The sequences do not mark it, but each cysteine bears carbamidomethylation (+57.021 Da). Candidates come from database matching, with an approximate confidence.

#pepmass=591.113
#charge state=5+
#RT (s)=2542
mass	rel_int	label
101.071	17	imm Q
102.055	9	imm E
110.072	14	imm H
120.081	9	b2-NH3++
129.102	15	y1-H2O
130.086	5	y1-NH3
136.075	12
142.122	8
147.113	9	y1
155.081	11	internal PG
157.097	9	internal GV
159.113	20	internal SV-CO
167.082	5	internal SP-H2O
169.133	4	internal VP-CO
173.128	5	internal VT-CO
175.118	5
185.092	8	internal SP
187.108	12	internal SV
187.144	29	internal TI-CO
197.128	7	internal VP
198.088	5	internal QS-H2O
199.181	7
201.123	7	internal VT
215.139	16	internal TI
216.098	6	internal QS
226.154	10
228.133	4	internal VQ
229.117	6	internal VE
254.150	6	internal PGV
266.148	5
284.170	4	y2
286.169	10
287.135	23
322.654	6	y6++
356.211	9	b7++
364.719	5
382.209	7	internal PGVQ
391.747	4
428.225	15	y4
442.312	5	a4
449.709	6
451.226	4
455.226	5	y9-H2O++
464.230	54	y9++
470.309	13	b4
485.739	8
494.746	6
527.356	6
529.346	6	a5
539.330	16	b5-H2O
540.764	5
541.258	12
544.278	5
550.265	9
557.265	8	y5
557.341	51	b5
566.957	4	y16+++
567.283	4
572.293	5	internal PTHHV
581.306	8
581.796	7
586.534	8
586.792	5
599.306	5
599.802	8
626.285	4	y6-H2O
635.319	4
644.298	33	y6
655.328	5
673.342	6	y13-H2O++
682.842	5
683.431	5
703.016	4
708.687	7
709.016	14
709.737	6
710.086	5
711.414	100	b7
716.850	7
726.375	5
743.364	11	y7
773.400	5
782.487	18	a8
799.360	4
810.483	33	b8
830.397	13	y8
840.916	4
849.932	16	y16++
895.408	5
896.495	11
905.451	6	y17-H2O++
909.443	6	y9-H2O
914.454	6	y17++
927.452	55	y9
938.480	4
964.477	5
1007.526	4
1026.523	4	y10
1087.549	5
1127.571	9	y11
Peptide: RVTISPGVQSVEPTHHVTVPSVSEGSHK, 99%
Mods: none
Cleavages seen: 16 of 27
Neutral mass: 2950.529 Da
Residues the ladder does not order: R1-I4, P6-G7, Q9-V11, P13-V17, G25-S26

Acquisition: The sample material stems from Homo sapiens. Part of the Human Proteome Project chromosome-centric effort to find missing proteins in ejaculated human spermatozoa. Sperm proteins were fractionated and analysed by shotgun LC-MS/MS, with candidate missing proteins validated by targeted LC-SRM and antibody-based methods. Sample conditions: material: ejaculated spermatozoa. Method used for fragmentation: HCD.